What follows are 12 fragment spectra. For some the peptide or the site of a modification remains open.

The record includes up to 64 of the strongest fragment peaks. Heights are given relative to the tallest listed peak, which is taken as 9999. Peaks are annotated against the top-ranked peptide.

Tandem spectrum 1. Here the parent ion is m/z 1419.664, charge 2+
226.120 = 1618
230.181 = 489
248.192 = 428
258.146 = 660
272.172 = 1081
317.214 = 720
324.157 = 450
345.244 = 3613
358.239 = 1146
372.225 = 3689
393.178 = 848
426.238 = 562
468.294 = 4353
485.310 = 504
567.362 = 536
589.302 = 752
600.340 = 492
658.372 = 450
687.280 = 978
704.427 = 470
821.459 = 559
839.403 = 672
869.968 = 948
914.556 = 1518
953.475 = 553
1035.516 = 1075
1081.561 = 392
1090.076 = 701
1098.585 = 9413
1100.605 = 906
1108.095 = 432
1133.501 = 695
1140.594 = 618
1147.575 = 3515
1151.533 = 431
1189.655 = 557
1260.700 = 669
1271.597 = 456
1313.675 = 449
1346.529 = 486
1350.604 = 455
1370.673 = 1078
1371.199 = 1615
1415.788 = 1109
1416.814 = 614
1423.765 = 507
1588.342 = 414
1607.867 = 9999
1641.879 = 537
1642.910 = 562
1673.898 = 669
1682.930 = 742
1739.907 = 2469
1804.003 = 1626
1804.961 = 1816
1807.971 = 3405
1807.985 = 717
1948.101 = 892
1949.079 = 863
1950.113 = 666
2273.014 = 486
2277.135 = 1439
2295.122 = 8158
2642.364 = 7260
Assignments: 272.172 = y2; 468.294 = y4; 567.362 = y5; 704.427 = y6; 914.556 = y8; 1189.655 = y11; 1260.700 = y12; 1423.765 = y13; 1607.867 = y15; 1804.003 = y17; 1147.575 = y21++; 2277.135 = y21-NH3; 1098.585 = y21-H3PO4++; 1133.501 = b10-H3PO4; 2273.014 = b21-H3PO4; 1370.673 = p-H3PO4++; 324.157 = int. PPE; 687.280 = int. PPES(+79.97)PV
Candidate: ISYT(+79.97)PPES(+79.97)PVPSYASSTPLHVPVPR
Certainty: likely
Could also be: IS(+79.97)YTPPES(+79.97)PVPSYASSTPLHVPVPR (unlikely)

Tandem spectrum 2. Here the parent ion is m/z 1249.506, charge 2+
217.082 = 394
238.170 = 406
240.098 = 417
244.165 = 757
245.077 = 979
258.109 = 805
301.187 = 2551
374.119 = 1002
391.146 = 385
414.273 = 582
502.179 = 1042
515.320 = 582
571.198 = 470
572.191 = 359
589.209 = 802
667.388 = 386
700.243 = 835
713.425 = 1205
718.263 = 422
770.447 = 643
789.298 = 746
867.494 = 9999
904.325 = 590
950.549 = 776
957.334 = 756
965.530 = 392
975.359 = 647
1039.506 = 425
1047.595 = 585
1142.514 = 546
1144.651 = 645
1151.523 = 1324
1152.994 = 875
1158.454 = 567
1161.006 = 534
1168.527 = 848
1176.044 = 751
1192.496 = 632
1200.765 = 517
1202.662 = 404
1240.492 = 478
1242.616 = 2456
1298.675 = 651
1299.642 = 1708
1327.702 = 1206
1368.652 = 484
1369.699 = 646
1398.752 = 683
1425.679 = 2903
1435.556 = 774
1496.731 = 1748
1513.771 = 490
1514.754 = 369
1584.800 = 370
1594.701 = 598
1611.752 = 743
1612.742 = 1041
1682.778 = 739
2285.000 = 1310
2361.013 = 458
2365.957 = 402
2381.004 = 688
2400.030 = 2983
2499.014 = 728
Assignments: 244.165 = y2; 301.187 = y3; 414.273 = y4; 515.320 = y5; 713.425 = y7; 770.447 = y8; 867.494 = y9; 1242.616 = y12; 1299.642 = y13; 1594.701 = y16; 245.077 = b2; 374.119 = b3; 502.179 = b4; 589.209 = b5; 718.263 = b6; 789.298 = b7; 904.325 = b8; 975.359 = b9; 950.549 = y10-H3PO4; 1047.595 = y11-H3PO4; 1144.651 = y12-H3PO4; 1368.652 = y14-H3PO4; 1425.679 = y15-H3PO4; 1496.731 = y16-H3PO4; 1611.752 = y17-H3PO4; 1682.778 = y18-H3PO4; 2285.000 = y23-H3PO4; 2365.957 = y23-NH3; 571.198 = b5-H2O; 572.191 = b5-NH3; 700.243 = b6-H2O; 957.334 = b9-H2O; 217.082 = a2; 1240.492 = p-H2O++; 240.098 = int. EQ-H2O; 258.109 = int. EQ
Candidate: DEEQSEADAGS(+79.97)GPPT(+79.97)PGPTTLGPK
Certainty: confident

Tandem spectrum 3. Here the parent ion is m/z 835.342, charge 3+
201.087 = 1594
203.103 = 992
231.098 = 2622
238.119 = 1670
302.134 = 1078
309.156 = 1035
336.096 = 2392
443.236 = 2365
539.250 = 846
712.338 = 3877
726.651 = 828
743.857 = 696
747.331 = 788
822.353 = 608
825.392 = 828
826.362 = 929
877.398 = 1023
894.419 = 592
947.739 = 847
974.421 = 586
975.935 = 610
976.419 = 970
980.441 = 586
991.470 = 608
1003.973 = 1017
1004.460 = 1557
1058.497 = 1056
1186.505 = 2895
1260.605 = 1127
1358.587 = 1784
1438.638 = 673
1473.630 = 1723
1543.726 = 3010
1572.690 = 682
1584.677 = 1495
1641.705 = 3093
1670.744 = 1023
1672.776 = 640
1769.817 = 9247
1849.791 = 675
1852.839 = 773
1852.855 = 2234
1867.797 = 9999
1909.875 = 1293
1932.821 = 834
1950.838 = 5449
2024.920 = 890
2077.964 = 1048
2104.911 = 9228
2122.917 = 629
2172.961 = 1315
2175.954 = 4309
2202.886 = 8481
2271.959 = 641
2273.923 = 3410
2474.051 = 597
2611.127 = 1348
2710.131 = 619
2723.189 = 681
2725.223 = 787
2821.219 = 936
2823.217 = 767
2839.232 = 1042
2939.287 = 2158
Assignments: 443.236 = y4; 712.338 = y7; 1358.587 = y12; 1584.677 = y14; 1641.705 = y15; 1867.797 = y17; 2202.886 = y20; 2273.923 = y21; 231.098 = b2; 302.134 = b3; 1260.605 = y12-H3PO4; 743.857 = y14-H3PO4++; 1543.726 = y15-H3PO4; 1672.776 = y16-H3PO4; 1769.817 = y17-H3PO4; 1849.791 = y17-H2O; 1950.838 = y18-H3PO4; 2104.911 = y20-H3PO4; 2175.954 = y21-H3PO4; 539.250 = b6-H3PO4; 203.103 = a2; 201.087 = int. EA; 336.096 = int. PGT(+79.97)
Candidate: TEAPGT(+79.97)PEGPEPERPS(+79.97)PGDGNPR
Certainty: probable

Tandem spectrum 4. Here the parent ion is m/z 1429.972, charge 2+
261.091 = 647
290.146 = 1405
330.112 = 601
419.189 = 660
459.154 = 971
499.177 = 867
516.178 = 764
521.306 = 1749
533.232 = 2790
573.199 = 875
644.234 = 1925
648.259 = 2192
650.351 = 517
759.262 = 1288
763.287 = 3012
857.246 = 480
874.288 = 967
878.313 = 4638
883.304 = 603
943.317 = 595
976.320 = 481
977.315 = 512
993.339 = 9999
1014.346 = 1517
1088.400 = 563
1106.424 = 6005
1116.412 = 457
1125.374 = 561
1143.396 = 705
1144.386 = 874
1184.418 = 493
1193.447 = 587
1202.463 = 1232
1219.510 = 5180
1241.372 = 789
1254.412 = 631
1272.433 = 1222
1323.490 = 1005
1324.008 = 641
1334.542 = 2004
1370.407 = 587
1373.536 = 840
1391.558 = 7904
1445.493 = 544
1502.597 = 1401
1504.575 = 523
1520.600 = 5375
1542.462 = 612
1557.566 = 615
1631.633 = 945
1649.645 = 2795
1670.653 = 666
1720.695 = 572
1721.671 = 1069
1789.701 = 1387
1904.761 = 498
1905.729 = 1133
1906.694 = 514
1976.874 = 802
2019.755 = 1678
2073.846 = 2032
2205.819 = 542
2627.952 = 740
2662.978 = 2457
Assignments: 290.146 = y2; 419.189 = y3; 533.232 = y4; 648.259 = y5; 763.287 = y6; 878.313 = y7; 993.339 = y8; 1106.424 = y9; 1219.510 = y10; 1334.542 = y11; 1391.558 = y12; 1520.600 = y13; 1649.645 = y14; 1720.695 = y15; 261.091 = b2; 857.246 = b8; 976.320 = y8-NH3; 1373.536 = y12-H2O; 1502.597 = y13-H2O; 1631.633 = y14-H2O; 1789.701 = y16-H3PO4; 2019.755 = y18-H3PO4; 1143.396 = y21-NH3++; 330.112 = b3-H3PO4; 459.154 = b4-H3PO4; 516.178 = b5-H3PO4; 573.199 = b6-H3PO4; 644.234 = b7-H3PO4; 759.262 = b8-H3PO4; 874.288 = b9-H3PO4; 1241.372 = b12-H3PO4; 1370.407 = b13-H3PO4; 1542.462 = b15-H3PO4
Candidate: MES(+79.97)EGGADDS(+79.97)AEEGDLLDDDDNEDR
Certainty: confident

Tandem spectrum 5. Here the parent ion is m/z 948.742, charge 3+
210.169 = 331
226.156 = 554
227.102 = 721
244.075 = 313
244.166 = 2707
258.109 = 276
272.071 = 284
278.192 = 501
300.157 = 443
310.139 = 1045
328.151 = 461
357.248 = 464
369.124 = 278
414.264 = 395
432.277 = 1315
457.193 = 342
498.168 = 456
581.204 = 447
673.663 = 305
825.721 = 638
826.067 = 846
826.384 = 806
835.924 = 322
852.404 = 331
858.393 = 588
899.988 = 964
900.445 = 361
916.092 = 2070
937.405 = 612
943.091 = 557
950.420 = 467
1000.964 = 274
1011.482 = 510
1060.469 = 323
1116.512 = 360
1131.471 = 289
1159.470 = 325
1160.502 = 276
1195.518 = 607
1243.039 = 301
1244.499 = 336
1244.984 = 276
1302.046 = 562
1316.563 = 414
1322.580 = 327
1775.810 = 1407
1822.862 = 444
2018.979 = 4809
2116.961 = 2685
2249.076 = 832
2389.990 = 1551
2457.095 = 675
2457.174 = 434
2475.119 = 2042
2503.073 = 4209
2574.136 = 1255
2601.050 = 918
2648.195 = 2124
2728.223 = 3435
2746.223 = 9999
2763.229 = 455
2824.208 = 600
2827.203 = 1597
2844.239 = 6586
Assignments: 244.166 = y2; 357.248 = y3; 2116.961 = y17; 858.393 = y21+++; 272.071 = b2; 369.124 = b3; 498.168 = b4; 1244.499 = b20++; 2601.050 = b21; 226.156 = y2-H2O; 2018.979 = y17-H3PO4; 2249.076 = y19-H3PO4; 581.204 = b5-H2O; 2389.990 = b20-H3PO4; 2503.073 = b21-H3PO4; 244.075 = a2; 916.092 = p-H3PO4+++; 310.139 = int. PET-H2O; 328.151 = int. PET; 457.193 = int. PETE
Candidate: (-17.03)-QC(+57.02)PETEPHDTKEENS(+79.97)RDLEELPK
Certainty: likely
Could also be: (-17.03)-QC(+57.02)PETEPHDT(+79.97)KEENSRDLEELPK (unlikely)

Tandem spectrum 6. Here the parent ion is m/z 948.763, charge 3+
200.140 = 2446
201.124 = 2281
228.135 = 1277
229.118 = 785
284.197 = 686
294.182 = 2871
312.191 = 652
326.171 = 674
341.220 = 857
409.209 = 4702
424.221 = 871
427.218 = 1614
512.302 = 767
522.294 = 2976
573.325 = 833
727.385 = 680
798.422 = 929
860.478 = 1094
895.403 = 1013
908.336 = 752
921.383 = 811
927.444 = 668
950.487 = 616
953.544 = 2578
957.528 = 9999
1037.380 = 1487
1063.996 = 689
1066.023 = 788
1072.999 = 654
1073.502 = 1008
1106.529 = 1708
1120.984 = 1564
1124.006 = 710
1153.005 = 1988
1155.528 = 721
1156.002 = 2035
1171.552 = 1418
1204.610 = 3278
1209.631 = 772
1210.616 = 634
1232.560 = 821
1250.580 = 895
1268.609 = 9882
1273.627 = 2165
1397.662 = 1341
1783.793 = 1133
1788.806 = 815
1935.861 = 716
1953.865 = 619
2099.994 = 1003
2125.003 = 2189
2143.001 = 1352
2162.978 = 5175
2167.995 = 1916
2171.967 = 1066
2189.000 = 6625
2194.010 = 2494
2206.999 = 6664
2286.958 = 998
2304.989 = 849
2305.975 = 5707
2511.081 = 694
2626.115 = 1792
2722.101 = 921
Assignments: 727.385 = y6; 798.422 = y7; 1171.552 = y10; 1268.609 = y11; 1397.662 = y12; 1783.793 = y16; 2304.989 = y21; 1153.005 = y21++; 229.118 = b2; 326.171 = b3; 427.218 = b4; 1204.610 = y11-CH4SO; 1953.865 = y18-H3PO4; 2206.999 = y21-H3PO4; 2286.958 = y21-H2O; 409.209 = b4-H2O; 522.294 = b5-H2O; 201.124 = a2; 294.182 = int. LPT-H2O; 312.191 = int. LPT
Candidate: DLPTIPGVTS(+79.97)PSSDEPPM(+15.99)EASQSHLR
Certainty: likely
Could also be: DLPTIPGVT(+79.97)SPSSDEPPM(+15.99)EASQSHLR (unlikely)

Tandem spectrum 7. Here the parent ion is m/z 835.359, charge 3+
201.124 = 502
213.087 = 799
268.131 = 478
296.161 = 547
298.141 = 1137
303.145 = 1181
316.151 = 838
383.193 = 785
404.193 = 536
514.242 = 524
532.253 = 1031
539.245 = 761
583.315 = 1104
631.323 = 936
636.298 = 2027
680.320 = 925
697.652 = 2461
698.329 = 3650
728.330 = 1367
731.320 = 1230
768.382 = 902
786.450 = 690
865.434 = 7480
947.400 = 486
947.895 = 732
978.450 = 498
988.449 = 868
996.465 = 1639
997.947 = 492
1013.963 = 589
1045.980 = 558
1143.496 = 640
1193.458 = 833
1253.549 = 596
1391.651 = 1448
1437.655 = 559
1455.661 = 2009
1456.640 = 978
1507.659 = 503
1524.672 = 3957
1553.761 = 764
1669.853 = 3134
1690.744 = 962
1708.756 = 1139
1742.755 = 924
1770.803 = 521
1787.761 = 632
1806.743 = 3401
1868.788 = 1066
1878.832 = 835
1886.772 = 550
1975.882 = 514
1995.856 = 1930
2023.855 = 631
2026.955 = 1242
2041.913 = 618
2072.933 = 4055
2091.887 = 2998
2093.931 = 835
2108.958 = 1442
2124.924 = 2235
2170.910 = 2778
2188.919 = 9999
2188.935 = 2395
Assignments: 303.145 = y2; 404.193 = y3; 532.253 = y4; 631.323 = y5; 768.382 = y6; 865.434 = y7; 996.465 = y8; 1143.496 = y9; 636.298 = y10++; 1455.661 = y12; 728.330 = y12++; 1806.743 = y15; 947.400 = y16++; 2091.887 = y18; 2188.919 = y19; 201.124 = b2; 316.151 = b3; 698.329 = b7; 514.242 = y4-H2O; 978.450 = y8-H2O; 1253.549 = y10-H2O; 1391.651 = y12-CH4SO; 1437.655 = y12-H2O; 1524.672 = y13-H3PO4; 1708.756 = y15-H3PO4; 2124.924 = y19-CH4SO; 2170.910 = y19-H2O; 1045.980 = y19-H3PO4++; 298.141 = b3-H2O; 680.320 = b7-H2O; 213.087 = int. DP; 296.161 = int. PPT; 383.193 = int. PPTS; 947.895 = y16++ isotope
Candidate: LSDPPTSPSS(+79.97)PSQM(+15.99)MPHVQTHF
Certainty: likely
Could also be: LSDPPTS(+79.97)PSSPSQM(+15.99)MPHVQTHF (unlikely); LSDPPTSPS(+79.97)SPSQM(+15.99)MPHVQTHF (unlikely)

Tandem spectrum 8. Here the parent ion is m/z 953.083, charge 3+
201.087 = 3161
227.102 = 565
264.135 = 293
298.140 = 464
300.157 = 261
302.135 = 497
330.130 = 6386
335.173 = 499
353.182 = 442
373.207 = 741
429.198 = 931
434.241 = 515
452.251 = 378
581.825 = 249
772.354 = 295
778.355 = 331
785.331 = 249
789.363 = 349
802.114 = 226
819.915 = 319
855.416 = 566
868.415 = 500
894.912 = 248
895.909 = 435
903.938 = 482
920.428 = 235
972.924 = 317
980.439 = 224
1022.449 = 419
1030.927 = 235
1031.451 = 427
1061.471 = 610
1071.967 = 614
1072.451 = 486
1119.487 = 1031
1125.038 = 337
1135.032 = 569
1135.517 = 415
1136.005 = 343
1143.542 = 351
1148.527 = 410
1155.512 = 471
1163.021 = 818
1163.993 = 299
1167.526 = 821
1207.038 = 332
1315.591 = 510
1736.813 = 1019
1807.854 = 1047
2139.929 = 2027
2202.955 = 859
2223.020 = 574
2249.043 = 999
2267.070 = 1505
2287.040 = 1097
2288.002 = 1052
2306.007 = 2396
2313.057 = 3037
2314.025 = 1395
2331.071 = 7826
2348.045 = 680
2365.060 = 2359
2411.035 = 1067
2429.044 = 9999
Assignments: 373.207 = y3; 868.415 = y7; 1030.927 = y17++; 2202.955 = y19; 2429.044 = y21; 201.087 = b2; 330.130 = b3; 429.198 = b4; 2331.071 = y21-H3PO4; 2411.035 = y21-H2O; 302.135 = a3; 920.428 = p-H3PO4+++; 227.102 = int. PE; 298.140 = int. PEA; 300.157 = int. AEV
Candidate: (+42.01)-SAEVPEAASAEEQKEM(+15.99)EDKVTS(+79.97)PEK
Certainty: likely
Could also be: (+42.01)-SAEVPEAASAEEQKEM(+15.99)EDKVT(+79.97)SPEK (unlikely)

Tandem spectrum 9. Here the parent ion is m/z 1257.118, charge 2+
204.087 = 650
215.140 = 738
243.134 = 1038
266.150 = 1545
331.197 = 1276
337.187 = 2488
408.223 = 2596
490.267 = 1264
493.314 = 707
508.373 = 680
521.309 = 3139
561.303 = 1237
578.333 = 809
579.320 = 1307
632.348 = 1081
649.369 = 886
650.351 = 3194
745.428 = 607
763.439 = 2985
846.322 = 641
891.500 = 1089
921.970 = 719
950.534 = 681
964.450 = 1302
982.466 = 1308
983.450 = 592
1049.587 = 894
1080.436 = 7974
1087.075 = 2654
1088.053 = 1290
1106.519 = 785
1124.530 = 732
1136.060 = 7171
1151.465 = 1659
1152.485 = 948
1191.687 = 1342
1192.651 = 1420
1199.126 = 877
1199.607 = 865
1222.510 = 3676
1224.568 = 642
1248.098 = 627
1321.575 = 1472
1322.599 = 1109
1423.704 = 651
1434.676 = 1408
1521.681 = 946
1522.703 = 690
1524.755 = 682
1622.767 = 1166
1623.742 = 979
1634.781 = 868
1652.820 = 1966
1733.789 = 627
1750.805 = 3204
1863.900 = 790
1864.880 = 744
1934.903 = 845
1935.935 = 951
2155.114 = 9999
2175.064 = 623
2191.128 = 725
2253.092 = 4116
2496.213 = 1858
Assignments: 331.197 = y3; 846.322 = y8; 1080.436 = y10; 1151.465 = y11; 1222.510 = y12; 1321.575 = y13; 1434.676 = y14; 1521.681 = y15; 1622.767 = y16; 1750.805 = y18; 1863.900 = y19; 1934.903 = y20; 1136.060 = y24++; 243.134 = b2; 579.320 = b6; 650.351 = b7; 763.439 = b8; 891.500 = b10; 1192.651 = b13; 982.466 = y10-H3PO4; 1124.530 = y12-H3PO4; 1423.704 = y15-H3PO4; 1524.755 = y16-H3PO4; 1652.820 = y18-H3PO4; 1733.789 = y18-NH3; 2253.092 = y24-H2O; 1087.075 = y24-H3PO4++; 490.267 = b5-H2O; 561.303 = b6-H2O; 632.348 = b7-H2O; 745.428 = b8-H2O; 215.140 = a2; 1248.098 = p-H2O++; 266.150 = int. PPA; 337.187 = int. PPAA; 408.223 = int. PPAAA; 521.309 = int. PPAAAI
Candidate: ELPPAAAIGATSLVAAPHSSSSS(+79.97)PSK
Certainty: possible
Could also be: ELPPAAAIGATSLVAAPHSSS(+79.97)SSPSK (unlikely); ELPPAAAIGATSLVAAPHS(+79.97)SSSSPSK (unlikely); ELPPAAAIGATSLVAAPHSSSS(+79.97)SPSK (unlikely)

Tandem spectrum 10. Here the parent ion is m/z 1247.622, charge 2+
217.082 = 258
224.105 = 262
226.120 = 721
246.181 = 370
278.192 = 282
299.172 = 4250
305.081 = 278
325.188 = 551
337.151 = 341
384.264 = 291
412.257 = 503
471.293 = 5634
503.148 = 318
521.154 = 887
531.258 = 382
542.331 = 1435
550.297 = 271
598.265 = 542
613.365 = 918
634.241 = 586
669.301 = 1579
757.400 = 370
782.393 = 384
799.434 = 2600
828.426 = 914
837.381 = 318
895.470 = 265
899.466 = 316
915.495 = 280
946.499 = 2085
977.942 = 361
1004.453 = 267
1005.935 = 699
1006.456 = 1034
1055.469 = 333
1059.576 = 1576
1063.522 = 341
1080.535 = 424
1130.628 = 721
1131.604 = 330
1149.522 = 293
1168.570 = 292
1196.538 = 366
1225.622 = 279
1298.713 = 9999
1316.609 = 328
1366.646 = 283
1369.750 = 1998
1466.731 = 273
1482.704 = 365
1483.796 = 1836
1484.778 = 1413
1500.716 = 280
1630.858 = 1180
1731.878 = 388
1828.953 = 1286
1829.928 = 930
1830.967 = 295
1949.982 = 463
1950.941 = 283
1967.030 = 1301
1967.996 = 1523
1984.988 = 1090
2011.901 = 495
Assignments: 246.181 = y2; 471.293 = y4; 542.331 = y5; 613.365 = y6; 799.434 = y8; 946.499 = y9; 1059.576 = y10; 1130.628 = y11; 1298.713 = y13; 1369.750 = y14; 1483.796 = y15; 1630.858 = y16; 1828.953 = y18; 299.172 = b3; 412.257 = b4; 1196.538 = b11; 384.264 = a4; 226.120 = int. PQ; 325.188 = int. PQV; 531.258 = int. PTFNA
Candidate: GQLISS(+79.97)PTFNAPAALFGEAAPQVK
Certainty: likely
Could also be: GQLIS(+79.97)SPTFNAPAALFGEAAPQVK (unlikely)

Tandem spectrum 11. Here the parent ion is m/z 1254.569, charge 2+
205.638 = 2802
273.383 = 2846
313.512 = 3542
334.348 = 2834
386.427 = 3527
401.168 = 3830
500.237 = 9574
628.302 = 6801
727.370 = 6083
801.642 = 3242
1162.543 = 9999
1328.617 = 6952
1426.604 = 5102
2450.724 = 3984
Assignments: 1162.543 = y11; 1426.604 = y13; 401.168 = b4; 500.237 = b5; 628.302 = b7; 727.370 = b8; 1328.617 = y13-H3PO4
Candidate: (+42.01)-AASEVAGVVANAPS(+79.97)PPESSSLC(+57.02)ASK
Certainty: likely

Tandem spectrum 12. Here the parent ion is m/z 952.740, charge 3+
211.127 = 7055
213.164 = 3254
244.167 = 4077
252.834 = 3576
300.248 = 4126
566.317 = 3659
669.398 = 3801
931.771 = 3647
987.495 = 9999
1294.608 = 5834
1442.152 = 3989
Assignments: nothing assigned
Candidate: unassigned

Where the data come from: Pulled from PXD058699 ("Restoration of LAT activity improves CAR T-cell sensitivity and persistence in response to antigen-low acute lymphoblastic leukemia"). The biological source of the sample is Homo sapiens. Proteolytic enzyme: trypsin. Tandem mass spectra were obtained on Q Exactive HF-X. The peak lists were processed by MaxQuant, which moves fragments of known charge to their 1+ m/z.